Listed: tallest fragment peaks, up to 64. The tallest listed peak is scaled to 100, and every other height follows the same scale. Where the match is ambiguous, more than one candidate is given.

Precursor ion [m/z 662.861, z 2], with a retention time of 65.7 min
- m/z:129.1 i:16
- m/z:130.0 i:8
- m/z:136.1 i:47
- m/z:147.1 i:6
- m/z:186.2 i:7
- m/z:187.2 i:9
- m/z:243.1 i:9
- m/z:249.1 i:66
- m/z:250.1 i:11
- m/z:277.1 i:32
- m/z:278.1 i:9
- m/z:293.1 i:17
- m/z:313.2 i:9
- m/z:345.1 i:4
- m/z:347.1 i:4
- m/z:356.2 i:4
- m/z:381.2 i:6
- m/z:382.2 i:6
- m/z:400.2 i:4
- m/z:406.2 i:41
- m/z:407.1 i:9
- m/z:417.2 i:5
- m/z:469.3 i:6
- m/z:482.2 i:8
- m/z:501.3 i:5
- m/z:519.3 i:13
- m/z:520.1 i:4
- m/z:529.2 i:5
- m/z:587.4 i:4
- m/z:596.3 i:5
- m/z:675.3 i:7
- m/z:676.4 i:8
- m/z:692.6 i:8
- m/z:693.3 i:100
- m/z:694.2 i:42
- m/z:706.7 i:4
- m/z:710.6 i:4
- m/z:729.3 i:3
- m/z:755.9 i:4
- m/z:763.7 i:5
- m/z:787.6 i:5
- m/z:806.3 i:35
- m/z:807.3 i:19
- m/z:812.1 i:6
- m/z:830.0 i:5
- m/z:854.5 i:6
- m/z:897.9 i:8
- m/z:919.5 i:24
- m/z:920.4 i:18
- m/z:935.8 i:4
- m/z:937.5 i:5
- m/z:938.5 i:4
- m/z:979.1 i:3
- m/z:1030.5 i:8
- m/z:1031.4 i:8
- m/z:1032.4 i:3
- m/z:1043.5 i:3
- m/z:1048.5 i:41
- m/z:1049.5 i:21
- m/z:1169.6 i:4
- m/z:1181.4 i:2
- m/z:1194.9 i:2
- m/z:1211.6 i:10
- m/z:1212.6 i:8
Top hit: IYELLPNTSFK, high
Chemical formula: C63H97N13O18; Intensity explained: 73%; Bond coverage: 9 of 10; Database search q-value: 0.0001
Peak annotations:
y1-H2O	129.1
imm Y	136.1
y1	147.1
a2	249.1
b2	277.1
y6²⁺	347.1
y3	381.2
b3	406.2
b3 M+1	407.1
y4	482.2
b4-H2O	501.3
b4	519.3
b4 M+1	520.1
y5	596.3
y6-H2O	675.3
y6	693.3
y6 M+1	694.2
b6	729.3
y7	806.3
y7 M+1	807.3
y8	919.5
y8 M+1	920.4
y9-H2O	1030.5
y9	1048.5
y9 M+1	1049.5
y10	1211.6
y10 M+1	1212.6

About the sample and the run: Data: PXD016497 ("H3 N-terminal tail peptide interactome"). Source species: Xenopus laevis. Sample details: material: egg extract; extract: biotinylated H3.3 N-terminal tail peptide pull-down, streptavidin beads. The proteins underwent trypsin digestion. Instrument: Orbitrap Fusion, HCD. Fragments were measured at unit resolution, so match them within 0.5 m/z.